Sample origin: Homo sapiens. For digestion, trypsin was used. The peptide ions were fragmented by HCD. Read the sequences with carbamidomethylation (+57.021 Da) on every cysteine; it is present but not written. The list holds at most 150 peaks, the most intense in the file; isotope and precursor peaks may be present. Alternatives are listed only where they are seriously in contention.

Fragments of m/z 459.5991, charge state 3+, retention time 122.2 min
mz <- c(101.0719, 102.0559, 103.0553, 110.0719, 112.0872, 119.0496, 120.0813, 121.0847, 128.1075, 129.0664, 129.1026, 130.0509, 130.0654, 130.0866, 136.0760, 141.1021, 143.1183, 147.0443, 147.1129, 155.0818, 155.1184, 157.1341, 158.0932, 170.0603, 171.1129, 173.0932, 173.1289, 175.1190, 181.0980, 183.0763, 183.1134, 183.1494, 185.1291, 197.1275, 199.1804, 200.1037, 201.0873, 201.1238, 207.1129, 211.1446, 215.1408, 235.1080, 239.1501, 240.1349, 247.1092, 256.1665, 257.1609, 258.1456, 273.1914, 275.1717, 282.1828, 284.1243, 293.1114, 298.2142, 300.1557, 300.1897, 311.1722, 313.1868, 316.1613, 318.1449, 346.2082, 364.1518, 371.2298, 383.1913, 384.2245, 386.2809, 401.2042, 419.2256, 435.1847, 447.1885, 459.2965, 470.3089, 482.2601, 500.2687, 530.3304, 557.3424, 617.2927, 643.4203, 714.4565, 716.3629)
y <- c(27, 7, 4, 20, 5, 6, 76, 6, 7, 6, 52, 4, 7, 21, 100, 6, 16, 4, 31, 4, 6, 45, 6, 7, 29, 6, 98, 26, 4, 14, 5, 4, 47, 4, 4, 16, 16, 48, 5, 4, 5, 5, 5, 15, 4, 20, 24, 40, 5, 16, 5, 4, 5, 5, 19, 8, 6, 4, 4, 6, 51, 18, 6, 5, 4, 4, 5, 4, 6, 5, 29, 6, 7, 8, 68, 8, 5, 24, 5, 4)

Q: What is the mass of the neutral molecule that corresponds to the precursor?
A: 1375.775 Da, where the mass equals 3 times (m/z − 1.00728).

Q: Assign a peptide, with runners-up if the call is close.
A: TVVAEYAIALAQK
Estimated confidence: confident

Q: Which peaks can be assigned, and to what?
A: y1 = 147.1129 | y2 = 275.1717 | y3 = 346.2082 | y5 = 530.3304 | y6 = 643.4203 | y7 = 714.4565 | b2 = 201.1238 | b3 = 300.1897 | b4 = 371.2298 | b5 = 500.2687 | y1-H2O = 129.1026 | y1-NH3 = 130.0866 | y2-H2O = 257.1609 | y2-NH3 = 258.1456 | b2-H2O = 183.1134 | b3-H2O = 282.1828 | b5-H2O = 482.2601 | b7-H2O = 716.3629 | a2 = 173.1289 | internal-VA-CO = 143.1183 | internal-AI-CO = 157.1341 | internal-VA = 171.1129 | internal-AE-CO = 173.0932 | internal-AE-H2O = 183.0763 | internal-AI = 185.1291 | internal-AQ = 200.1037 | internal-AE = 201.0873 | internal-YA-CO = 207.1129 | internal-YA = 235.1080 | internal-AIA = 256.1665 | internal-EY = 293.1114 | internal-IAL = 298.2142 | internal-VAE = 300.1557 | internal-LAQ = 313.1868 | internal-AEY = 364.1518 | internal-ALAQ = 384.2245 | internal-AEYA = 435.1847 | imm Q = 101.0719 | imm E = 102.0559 | imm Y = 136.0760

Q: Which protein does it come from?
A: Superkiller complex protein 2 (SKIC2, Q15477), residues 339 to 351.